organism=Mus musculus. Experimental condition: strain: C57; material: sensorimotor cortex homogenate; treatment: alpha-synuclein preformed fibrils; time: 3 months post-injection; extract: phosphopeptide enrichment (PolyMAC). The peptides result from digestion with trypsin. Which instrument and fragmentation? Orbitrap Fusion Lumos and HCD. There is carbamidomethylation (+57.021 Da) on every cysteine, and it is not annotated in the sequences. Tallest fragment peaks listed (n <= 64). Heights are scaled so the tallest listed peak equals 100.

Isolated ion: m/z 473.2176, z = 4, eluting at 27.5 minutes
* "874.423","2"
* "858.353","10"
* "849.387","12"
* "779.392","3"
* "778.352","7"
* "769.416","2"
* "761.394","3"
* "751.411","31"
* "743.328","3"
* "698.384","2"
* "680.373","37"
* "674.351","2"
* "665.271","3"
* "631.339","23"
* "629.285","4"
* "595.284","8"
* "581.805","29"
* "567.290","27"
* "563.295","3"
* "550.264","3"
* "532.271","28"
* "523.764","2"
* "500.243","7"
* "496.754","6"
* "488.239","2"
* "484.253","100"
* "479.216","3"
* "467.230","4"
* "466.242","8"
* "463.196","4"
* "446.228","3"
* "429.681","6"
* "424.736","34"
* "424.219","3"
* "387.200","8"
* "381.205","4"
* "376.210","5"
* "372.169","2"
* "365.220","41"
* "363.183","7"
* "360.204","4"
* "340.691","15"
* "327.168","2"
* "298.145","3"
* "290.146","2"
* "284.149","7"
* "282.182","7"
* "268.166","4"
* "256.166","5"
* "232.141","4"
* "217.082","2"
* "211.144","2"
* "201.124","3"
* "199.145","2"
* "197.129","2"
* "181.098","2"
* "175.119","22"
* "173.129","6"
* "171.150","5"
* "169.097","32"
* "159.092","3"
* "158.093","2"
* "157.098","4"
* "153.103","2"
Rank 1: KVEWSSDTVDNEHMGR
Chance of being right: 90%
PTMs: none; Molecular formula: C78H120N24O29S; Precursor mass error: +2.1 ppm; Explained intensity: 12%; Backbone bonds with an ion: 8 of 15; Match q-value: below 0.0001; Protein match: E3 ubiquitin-protein ligase PPP1R11 (Ppp1r11, Q8K1L5)
What each peak is: y1 at 175.119, y2 at 232.141, y3 at 363.183, y4 at 500.243, y5 at 629.285, y6 at 743.328, y6(2+) at 372.169, y7 at 858.353, y7(2+) at 429.681, y8(2+) at 479.216, y1-NH3 at 158.093, b2-NH3 at 211.144, imm W at 159.092